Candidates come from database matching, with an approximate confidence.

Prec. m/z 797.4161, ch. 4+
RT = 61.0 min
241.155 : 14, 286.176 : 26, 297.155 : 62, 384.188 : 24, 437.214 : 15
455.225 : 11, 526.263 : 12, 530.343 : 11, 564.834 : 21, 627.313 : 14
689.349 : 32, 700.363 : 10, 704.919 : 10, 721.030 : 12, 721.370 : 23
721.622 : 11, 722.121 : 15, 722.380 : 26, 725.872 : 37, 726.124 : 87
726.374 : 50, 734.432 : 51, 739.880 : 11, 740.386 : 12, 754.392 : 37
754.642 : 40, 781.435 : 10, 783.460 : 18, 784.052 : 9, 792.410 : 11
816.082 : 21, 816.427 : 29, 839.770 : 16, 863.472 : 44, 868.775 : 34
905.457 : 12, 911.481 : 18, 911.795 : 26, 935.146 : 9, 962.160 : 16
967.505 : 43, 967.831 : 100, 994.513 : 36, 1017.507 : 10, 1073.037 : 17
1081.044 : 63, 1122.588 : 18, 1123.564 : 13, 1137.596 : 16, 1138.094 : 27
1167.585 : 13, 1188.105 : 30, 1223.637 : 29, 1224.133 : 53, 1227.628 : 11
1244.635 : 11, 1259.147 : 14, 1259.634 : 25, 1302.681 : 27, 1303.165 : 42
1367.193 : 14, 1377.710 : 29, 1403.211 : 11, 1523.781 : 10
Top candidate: TALPAQSAATLPARTQETPSAQMEGFLNRK isolated at M+1 (confidence 0.90)
PTMs: none
Theoretical neutral mass: 3184.6299 Da
Source protein: Spectrin beta chain, non-erythrocytic 1 (SPTBN1, Q01082)
Protein's organism: Homo sapiens
Neutral mass: 3185.635 Da (M+1 peak)
Stretches of unproven order: T1-L3, P12-E17, P19-A21, G25-F26, L27-K30
Ion assignments: b(3) at 286.176, int PAQ at 297.155, int PAQS at 384.188, int PAQSA at 455.225, int PAQSAA at 526.263, y(4) at 530.343, y(12)²⁺ at 689.349, y(19)³⁺ at 721.030, y(19)³⁺ 13C at 721.370, b(8)-H2O at 722.380, y(27)⁴⁺ at 725.872, y(27)⁴⁺ 13C at 726.124, y(27)⁴⁺ 13C2 at 726.374, y(6) at 734.432, y(13)²⁺ at 739.880, b(8) at 740.386, b(16)-NH3²⁺ at 781.435, y(21)³⁺ at 792.410, y(22)³⁺ at 816.082, y(23)³⁺ at 839.770, y(7) at 863.472, y(24)³⁺ at 868.775, y(25)³⁺ at 911.481, y(26)³⁺ at 935.146, y(27)³⁺ at 967.505, y(27)³⁺ 13C at 967.831, y(8) at 994.513, y(19)²⁺ at 1081.044, y(9) at 1122.588, y(20)²⁺ at 1137.596, y(20)²⁺ 13C at 1138.094, y(21)²⁺ at 1188.105, y(22)²⁺ at 1223.637, y(22)²⁺ 13C at 1224.133, y(23)²⁺ at 1259.147, y(24)²⁺ at 1302.681, y(12) at 1377.710

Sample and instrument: The origin of the sample is Homo sapiens. The sample: strain: U2OS; treatment: hydroxyurea; time: 2 h; extract: His10-SUMO-2 conjugate purification (denaturing). The peptides result from digestion with trypsin. Spectra were acquired by HCD fragmentation.